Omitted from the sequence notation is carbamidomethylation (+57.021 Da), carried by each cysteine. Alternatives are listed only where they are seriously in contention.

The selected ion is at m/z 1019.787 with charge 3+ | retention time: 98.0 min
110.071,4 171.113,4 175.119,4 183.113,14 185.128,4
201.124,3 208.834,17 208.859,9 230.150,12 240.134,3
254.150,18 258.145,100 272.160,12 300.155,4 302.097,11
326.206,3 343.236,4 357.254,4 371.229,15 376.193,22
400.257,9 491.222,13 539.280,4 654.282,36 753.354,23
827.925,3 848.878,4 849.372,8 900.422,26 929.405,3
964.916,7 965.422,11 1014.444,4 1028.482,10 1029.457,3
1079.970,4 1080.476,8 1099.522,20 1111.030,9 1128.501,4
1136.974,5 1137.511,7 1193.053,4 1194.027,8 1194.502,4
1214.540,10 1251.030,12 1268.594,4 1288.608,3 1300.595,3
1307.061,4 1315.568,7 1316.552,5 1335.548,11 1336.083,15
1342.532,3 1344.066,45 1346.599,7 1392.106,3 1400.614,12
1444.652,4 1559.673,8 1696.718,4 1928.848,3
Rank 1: SGILGENNNMVTMHDVMDAQFVYDNSR
Match confidence: confident, 99%
Next best: none close
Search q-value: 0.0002
Precursor neutral mass: 3056.339 Da
Stretches of unproven order: S1-I3, T12-M13, V16-M17, N25-S26
Matched peaks: y1 (175.12), y3 (376.19), y4 (491.22), y5 (654.28), y6 (753.35), y7 (900.42), y8 (1028.48), y9 (1099.52), y10 (1214.54), y12 (1444.65), y13 (1559.67), y14 (1696.72), y14++ (848.88), y16 (1928.85), y16++ (964.92), y17++ (1014.44), y18++ (1079.97), y19++ (1136.97), y20++ (1194.03), y21++ (1251.03), y22++ (1315.57), y23++ (1344.07), y24++ (1400.61), b3 (258.15), b4 (371.23), y19-NH3++ (1128.50), y22-NH3++ (1307.06), y23-NH3++ (1335.55), y24-NH3++ (1392.11), b3-H2O (240.13), b6-H2O (539.28), a3 (230.15), a4 (343.24), GI internal (171.11), VT-H2O internal (183.11), VT internal (201.12), LGE internal (300.16), immonium H (110.07), y16++ iso1 (965.42), y18++ iso1 (1080.48)

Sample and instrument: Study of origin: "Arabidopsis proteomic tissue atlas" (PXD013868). The sample is from Arabidopsis thaliana. Atlas of the proteome and phosphoproteome of 30 tissues of Arabidopsis thaliana Col-0, with protein complex profiling by size-exclusion chromatography in leaf, flower and root, and a seed protein chase experiment with cycloheximide or MG132 over 8 to 24 h. Each sample was deeply fractionated offline, so runs are fractions of samples. Sample details: strain: Columbia-0; genotype: wild type. Digestion: trypsin. Acquisition: HCD on Q Exactive HF.